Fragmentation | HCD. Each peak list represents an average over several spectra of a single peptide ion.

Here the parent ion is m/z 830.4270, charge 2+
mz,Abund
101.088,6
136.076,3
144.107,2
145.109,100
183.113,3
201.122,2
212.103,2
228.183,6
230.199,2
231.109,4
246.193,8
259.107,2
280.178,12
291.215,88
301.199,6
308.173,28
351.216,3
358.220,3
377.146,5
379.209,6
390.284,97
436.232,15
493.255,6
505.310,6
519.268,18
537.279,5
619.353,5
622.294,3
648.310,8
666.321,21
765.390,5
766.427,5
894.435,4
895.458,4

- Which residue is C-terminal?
  It is lysine (K).

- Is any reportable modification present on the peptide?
  Yes (an iTRAQ 4-plex tag on the N-terminus and an iTRAQ 4-plex tag on K12).

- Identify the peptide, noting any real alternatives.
  (itraq4)-YAGTEVEFNDVK(itraq4)
Conf.: almost certain

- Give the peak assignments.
  291.215	y1
390.284	y2
505.310	y3
619.353	y4
766.427	y5
895.458	y6
308.173	b1
379.209	b2
436.232	b3
537.279	b4
666.321	b5
765.390	b6
894.435	b7
519.268	b4-H2O
648.310	b5-H2O
280.178	a1
351.216	a2
377.146	int FND
136.076	Y immonium
145.109	intact tag

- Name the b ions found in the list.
  b1, b2, b3, b4, b5, b6 and b7.